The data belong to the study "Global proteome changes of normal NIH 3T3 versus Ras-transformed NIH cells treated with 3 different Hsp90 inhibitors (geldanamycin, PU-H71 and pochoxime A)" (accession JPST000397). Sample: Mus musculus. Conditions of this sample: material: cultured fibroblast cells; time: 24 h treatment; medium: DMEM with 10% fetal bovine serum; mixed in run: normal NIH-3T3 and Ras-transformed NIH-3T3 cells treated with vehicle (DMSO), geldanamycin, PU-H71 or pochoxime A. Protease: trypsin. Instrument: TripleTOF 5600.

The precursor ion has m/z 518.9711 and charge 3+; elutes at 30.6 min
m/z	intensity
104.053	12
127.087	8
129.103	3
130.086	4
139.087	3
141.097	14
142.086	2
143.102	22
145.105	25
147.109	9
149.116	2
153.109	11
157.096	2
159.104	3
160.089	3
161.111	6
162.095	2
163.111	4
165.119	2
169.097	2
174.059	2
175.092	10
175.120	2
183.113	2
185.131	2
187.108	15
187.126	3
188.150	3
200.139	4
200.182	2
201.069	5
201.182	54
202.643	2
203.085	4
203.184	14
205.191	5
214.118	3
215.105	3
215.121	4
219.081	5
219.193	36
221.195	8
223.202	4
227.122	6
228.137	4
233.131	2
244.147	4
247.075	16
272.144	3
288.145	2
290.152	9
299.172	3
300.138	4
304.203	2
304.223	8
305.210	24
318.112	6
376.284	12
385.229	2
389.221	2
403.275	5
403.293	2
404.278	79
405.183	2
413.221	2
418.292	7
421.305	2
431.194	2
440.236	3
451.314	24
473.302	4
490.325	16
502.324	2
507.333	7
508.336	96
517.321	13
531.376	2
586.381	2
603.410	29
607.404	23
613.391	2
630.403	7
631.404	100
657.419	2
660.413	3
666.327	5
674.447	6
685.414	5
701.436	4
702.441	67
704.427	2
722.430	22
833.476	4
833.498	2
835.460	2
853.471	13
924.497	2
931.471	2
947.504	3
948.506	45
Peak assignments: 451.314 is y1; 508.336 is y2; 607.404 is y3; 304.203 is y3 2+; 722.430 is y4; 853.471 is y5; 404.278 is b1; 631.404 is b3; 702.441 is b4; 833.476 is b5; 948.506 is b6; 835.460 is y5-H2O; 613.391 is b3-H2O; 685.414 is b4-NH3; 931.471 is b6-NH3; 376.284 is a1; 490.325 is a2; 603.410 is a3; 674.447 is a4; 157.096 is internal VG; 203.085 is internal AM; 247.075 is internal MD; 299.172 is internal NLA; 318.112 is internal AMD; 431.194 is internal LAMD; 104.053 is immonium M; 305.210 is tag ion
Peptide: [+304.2054]-VNLAMDVGK[+304.2054]
ID confidence: high, 99%
Mods: an iTRAQ 8-plex tag on the N-terminus and an iTRAQ 8-plex tag on K9
Monoisotopic mass: 1553.9061 Da
Precursor mass error: -9.4 ppm
Share of listed intensity explained: 58%
Cleavages seen: 7 of 8
Protein: Pyruvate kinase PKM (Pkm, P52480)
Protein positions: 490-498
Organism: Mus musculus